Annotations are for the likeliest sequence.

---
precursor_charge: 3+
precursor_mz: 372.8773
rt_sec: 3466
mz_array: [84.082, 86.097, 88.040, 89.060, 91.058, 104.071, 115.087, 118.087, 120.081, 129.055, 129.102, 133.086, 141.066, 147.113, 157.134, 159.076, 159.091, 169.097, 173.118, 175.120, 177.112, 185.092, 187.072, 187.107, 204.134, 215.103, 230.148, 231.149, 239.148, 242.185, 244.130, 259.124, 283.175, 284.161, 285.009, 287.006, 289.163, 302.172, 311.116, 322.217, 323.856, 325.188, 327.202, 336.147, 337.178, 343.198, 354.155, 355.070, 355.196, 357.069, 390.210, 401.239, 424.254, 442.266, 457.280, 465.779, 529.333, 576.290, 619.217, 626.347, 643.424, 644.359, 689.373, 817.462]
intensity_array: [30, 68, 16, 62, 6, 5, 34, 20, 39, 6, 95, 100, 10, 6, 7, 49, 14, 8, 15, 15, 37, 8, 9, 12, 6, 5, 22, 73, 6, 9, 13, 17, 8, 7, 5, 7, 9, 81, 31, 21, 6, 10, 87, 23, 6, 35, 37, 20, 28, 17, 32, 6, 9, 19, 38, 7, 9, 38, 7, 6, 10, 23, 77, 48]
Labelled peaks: 175.12 y1 | 289.16 y2 | 390.21 y3 | 576.29 y4 | 689.37 y5 | 817.46 y6 | 465.78 y7++ | 187.07 b2 | 88.04 a1 | 159.08 a2 | 84.08 imm K-NH3 | 86.10 imm L/I | 159.09 imm W
Interpretation: DAIKLWTNR (prob. 0.99)
Elemental formula: C50H81N15O14; Precursor mass error: +1.2 ppm; Backbone bonds with an ion: 7 of 8; Protein: Proline-rich protein 11 (PRR11, Q96HE9); Organism: Homo sapiens

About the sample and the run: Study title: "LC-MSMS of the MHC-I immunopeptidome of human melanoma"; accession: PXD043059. Taxonomy: Homo sapiens. Experimental condition: extract: MHC class I immunoprecipitated peptides. Prep note: protease digestion skipped. Acquired on orbitrap.